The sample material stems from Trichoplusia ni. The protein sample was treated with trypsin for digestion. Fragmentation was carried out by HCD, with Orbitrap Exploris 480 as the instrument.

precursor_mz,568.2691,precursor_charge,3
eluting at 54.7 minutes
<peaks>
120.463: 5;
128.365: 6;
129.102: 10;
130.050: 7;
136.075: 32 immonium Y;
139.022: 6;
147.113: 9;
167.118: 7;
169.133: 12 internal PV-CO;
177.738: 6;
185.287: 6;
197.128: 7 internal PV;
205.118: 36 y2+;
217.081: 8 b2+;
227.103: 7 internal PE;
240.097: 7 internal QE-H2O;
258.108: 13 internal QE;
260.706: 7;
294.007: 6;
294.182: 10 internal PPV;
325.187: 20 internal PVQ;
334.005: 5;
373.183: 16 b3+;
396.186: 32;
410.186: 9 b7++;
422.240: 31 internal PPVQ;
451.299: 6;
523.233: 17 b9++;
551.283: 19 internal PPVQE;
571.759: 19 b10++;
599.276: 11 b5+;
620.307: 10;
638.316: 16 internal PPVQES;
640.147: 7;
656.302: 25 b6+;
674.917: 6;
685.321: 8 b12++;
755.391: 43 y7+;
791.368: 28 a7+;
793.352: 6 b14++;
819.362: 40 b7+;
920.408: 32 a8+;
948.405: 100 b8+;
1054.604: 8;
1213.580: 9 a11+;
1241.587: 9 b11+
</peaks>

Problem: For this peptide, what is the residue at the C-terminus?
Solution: Valine, i.e. V.

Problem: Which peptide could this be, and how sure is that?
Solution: SERPEGYEPPVQESV
P(correct): 99%